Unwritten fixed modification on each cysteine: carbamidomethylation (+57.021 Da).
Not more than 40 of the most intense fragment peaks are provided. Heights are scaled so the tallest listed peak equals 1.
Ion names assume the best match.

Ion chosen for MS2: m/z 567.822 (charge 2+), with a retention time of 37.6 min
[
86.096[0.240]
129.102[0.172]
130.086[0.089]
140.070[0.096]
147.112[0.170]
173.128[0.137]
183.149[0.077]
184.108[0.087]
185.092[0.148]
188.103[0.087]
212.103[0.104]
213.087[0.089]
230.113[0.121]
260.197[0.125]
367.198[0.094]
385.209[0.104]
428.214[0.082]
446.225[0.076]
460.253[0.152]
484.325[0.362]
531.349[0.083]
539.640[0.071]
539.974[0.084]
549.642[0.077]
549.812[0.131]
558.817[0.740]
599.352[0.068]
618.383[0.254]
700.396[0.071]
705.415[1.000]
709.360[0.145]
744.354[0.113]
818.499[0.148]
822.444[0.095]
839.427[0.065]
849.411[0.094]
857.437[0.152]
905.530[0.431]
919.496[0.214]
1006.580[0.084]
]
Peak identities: y1 (147.112), y2 (260.197), y5 (531.349), y6 (618.383), y7 (705.415), y8 (818.499), y9 (905.530), y10 (1006.580), b2 (230.113), y1-H2O (129.102), y1-NH3 (130.086), b2-H2O (212.103), b2-NH3 (213.087), b8-H2O (744.354), b9-H2O (857.437), prec-H2O 2+ (558.817), immonium L/I (86.096)
Sequence: QTSISSGTLIK (0.99)
Modifications: none
Calculated mass: 1133.6292 Da
Share of listed intensity explained: 61%
Bonds covered: 8 of 10
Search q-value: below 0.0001
Observed mass: 1133.629 Da
Residues the ladder does not order: G7-L9

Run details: The sample was taken from Lathyrus oleraceus. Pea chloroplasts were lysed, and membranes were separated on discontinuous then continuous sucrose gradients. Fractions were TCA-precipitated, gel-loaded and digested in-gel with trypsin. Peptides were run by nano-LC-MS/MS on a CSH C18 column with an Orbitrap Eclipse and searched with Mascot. Conditions of this sample: material: chloroplast membrane fraction; extract: sucrose gradient membrane fraction, in-gel tryptic digest. The proteins were cleaved with trypsin. The mass spectrometer used for acquisition was Orbitrap Eclipse.